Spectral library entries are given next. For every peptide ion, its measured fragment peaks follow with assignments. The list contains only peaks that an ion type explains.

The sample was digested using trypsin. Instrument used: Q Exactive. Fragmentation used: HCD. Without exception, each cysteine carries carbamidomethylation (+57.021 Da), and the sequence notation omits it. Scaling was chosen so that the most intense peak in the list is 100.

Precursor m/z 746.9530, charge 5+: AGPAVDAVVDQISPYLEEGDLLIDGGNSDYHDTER
683.27   100 <y12 2+>
739.81   77 <y13 2+>
625.75   51 <y11 2+>
1023.51   41 <b11>
681.35   34 <b8>
796.35   25 <y14 2+>
780.42   22 <b9>
1136.60   19 <b12>
657.30   18 <y5>
396.22   17 <b5>
836.71   17 <y22 3+>
1223.62   16 <b13>
820.36   15 <y6>
582.29   14 <b7>
1365.53   14 <y12>
520.24   13 <y4>
895.45   13 <b10>
503.25   13 <int(PYLE)>
674.76   12 <y12-NH3 2+>
1250.49   11 <y11>
1067.96   11 <y19 2+>
597.24   10 <y10 2+>
261.12   10 <int(PY)>
731.30   10 <y13-NH3 2+>
938.92   10 <y17 2+>
1022.41   10 <y8>
297.15   10 <b4>
405.21   9 <y3>
1124.50   9 <y20 2+>
1003.44   9 <y18 2+>
935.38   9 <y7>
511.25   9 <b6>
674.26   8 <y12-H2O 2+>
865.72   8 <y23 3+>
368.23   8 <a5>
343.16   7 <int(VDQ)>
286.14   7 <int(AVD)>
632.29   7 <int(PYLEE)>
511.71   7 <y8 2+>
348.15   7 <int(SPY)>
1205.62   7 <b13-H2O>
374.21   6 <int(PYL)>
431.14   5 <int(EEGD)>
493.54   5 <y13 3+>
461.24   5 <int(ISPY)>
1059.45   5 <y19-NH3 2+>
852.89   5 <y15 2+>
Probability: 0.99